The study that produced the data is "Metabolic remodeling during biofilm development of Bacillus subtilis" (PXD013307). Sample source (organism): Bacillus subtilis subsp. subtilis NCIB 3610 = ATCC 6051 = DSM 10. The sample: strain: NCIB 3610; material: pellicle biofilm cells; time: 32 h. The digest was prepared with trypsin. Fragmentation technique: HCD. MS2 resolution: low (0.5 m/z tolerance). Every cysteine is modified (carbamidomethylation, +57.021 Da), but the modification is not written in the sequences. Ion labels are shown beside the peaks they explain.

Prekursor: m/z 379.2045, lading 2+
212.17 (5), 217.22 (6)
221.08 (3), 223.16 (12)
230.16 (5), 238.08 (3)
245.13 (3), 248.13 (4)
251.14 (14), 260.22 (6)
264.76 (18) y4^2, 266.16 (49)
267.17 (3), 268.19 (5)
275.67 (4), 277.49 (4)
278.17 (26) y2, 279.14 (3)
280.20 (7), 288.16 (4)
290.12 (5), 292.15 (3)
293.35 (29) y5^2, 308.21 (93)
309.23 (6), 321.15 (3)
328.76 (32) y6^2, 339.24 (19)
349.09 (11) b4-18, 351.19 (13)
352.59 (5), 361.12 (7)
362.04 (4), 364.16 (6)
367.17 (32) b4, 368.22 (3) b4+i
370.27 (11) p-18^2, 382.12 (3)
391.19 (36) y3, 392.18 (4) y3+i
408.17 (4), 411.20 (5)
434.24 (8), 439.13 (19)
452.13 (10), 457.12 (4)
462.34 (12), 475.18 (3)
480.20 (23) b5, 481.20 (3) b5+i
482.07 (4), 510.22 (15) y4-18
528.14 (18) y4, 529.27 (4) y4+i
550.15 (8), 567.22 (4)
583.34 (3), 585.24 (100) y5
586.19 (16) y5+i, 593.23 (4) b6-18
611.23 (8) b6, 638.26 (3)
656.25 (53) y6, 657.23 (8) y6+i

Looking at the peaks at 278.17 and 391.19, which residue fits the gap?
The separation is 113.02, consistent with leucine or isoleucine (L/I) at residue mass 113.08.

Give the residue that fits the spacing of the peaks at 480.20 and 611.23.
That is a gap of 131.03, so it matches methionine (M) (residue mass 131.04).

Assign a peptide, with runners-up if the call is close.
- TAGHIMK | 99%

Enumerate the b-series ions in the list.
b4, b5 and b6.

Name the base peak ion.
For m/z 585.24, the assignment is y5: the last 5 residues (GHIMK), charge 1+.

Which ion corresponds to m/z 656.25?
The ion observed at m/z 656.25 is y6. It represents the last 6 residues (AGHIMK), charge 1+.

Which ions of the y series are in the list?
y2, y3, y4, y5 and y6.